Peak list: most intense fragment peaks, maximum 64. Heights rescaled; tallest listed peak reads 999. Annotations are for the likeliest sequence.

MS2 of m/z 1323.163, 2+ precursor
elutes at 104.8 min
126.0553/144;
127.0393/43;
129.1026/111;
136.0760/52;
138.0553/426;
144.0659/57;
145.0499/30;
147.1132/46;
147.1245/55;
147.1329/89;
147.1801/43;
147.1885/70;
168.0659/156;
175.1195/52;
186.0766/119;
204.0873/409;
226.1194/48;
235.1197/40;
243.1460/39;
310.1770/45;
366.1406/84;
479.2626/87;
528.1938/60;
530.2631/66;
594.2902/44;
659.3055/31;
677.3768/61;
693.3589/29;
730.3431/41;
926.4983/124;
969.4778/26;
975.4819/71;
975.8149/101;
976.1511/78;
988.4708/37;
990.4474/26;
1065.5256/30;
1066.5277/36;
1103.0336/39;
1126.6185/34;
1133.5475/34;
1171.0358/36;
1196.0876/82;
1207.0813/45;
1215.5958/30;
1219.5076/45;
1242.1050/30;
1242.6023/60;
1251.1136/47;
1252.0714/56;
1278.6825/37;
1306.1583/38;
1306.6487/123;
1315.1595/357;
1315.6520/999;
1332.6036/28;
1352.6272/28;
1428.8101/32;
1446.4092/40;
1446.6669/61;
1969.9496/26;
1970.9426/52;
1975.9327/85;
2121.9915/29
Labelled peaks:
147.1132	y1
310.1770	y2
530.2631	y4
659.3055	y5
730.3431	y6
677.3768	b6
129.1026	y1-H2O
136.0760	immonium Y
Assignment: VTNKPHPQGEIIIGGDC[Carbamidomethyl]VAEGYYK
Confidence: favoured
Could also be: QKHAAGEHTHGVDVISGEVVDNFAK - outside chance
The fragments do not clearly separate these candidates.

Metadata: Sample from Bombyx mori. Silkworm proteins, HILIC-enriched and trypsin-digested in solution (or gel bands in-gel digested), run on an Ultimate 3000 nano-HPLC with PepMap precolumn and a Q Exactive HF by LC-MS/MS. Conditions of this sample: extract: HILIC glycopeptide enrichment, trypsin in-solution digest. enzyme=trypsin. Peptides were fragmented with HCD and the spectra were recorded on Q Exactive HF.